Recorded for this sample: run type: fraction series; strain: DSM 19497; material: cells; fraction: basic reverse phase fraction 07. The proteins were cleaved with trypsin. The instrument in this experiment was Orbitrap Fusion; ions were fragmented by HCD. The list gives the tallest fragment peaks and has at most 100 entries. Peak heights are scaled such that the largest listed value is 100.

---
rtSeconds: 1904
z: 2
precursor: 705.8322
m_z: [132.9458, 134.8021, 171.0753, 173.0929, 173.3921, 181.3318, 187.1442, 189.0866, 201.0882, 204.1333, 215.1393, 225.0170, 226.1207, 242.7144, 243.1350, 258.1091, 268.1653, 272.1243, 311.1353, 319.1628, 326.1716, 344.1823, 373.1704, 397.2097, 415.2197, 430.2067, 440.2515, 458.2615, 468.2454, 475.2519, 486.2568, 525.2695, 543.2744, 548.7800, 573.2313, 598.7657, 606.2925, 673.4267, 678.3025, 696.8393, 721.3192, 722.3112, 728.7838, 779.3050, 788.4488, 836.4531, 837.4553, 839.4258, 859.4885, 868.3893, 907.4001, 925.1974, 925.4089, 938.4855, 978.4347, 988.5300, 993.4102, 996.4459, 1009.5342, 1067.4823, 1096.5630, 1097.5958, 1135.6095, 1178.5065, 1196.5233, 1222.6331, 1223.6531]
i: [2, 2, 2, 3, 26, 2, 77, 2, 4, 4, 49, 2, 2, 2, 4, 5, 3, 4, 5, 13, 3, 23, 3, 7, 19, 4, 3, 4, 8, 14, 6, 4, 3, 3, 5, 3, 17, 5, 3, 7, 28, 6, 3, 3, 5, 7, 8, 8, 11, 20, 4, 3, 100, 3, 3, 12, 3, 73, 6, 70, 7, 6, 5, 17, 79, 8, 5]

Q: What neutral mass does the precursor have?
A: A neutral mass of 1409.650 Da follows from (m/z − 1.00728) × 2.

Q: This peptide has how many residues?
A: Length: 14 residues.

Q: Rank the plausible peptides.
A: TLEAAGFDMGVDGK
Reliability: 0.99

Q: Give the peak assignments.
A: y2 +GK (204.1333), y3 +D (319.1628), y5 +GV (475.2519), y6 +M (606.2925), y7 +D (721.3192), y8 +F (868.3893), y9 +G (925.4089), y10 +A (996.4459), y11 +A (1067.4823), y12 +E (1196.5233), y12(2+) (598.7657), b2 +TL (215.1393), b3 +E (344.1823), b4 +A (415.2197), b5 +A (486.2568), b6 +G (543.2744), y9-18 (907.4001), y10-18 (978.4347), y12-18 (1178.5065), b3-18 (326.1716), b4-18 (397.2097), b5-18 (468.2454), b6-18 (525.2695), a2 (187.1442), a5 (458.2615), internal EA-28 (173.0929), internal EA (201.0882), internal LE (243.1350), internal EAA (272.1243)

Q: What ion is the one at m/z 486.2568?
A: The signal at m/z 486.2568 corresponds to b5, namely the first 5 residues (TLEAA), charge 1+.

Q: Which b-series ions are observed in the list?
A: b2, b3, b4, b5 and b6.

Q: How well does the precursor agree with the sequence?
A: Theory gives m/z 705.8321; the error is then +0.1 ppm.

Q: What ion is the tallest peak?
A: m/z 925.4089 corresponds to y9, i.e. the last 9 residues (GFDMGVDGK), charge 1+.